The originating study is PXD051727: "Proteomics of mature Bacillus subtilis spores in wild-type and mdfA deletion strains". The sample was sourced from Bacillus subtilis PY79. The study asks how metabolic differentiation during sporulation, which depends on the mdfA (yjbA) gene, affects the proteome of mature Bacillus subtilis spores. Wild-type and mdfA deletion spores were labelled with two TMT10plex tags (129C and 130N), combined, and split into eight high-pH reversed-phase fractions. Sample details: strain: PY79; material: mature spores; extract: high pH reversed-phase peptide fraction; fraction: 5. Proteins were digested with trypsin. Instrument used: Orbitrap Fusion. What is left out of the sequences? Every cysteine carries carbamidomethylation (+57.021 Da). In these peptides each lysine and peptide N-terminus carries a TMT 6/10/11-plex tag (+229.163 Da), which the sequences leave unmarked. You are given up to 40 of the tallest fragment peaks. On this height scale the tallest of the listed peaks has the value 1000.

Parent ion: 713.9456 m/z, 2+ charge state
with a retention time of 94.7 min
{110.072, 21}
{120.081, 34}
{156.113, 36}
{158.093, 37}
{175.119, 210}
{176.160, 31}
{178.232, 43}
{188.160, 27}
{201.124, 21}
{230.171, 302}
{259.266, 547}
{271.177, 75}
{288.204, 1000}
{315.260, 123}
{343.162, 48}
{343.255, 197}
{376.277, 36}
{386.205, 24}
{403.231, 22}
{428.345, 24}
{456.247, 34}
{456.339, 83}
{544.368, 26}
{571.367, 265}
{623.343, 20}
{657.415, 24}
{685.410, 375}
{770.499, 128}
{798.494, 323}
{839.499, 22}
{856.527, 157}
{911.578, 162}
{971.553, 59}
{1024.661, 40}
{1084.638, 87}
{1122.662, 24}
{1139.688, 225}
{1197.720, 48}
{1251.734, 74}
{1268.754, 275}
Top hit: LIDNIIIDIR (near certain)
Modifications: only the fixed ones
Molecular formula: C62[13C]4H116N15[15N]O18
Calculated mass: 1425.8758 Da
Source protein: Pantothenate synthetase (panC, P52998)
Position in protein: 272-281
Observed mass: 1425.877 Da
Fragment matches: 158.093: y1-NH3 | 175.119: y1 | 230.171: cleaved tag | 271.177: y2-NH3 | 288.204: y2 | 315.260: a1 | 343.162: int IDN | 343.255: b1 | 386.205: y3-NH3 | 403.231: y3 | 428.345: a2 | 456.247: int IDNI | 456.339: b2 | 571.367: b3 | 657.415: a4 | 685.410: b4 | 770.499: a5 | 798.494: b5 | 839.499: y7-NH3 | 856.527: y7 | 911.578: b6 | 971.553: y8 | 1024.661: b7 | 1084.638: y9 | 1122.662: b8-NH3 | 1139.688: b8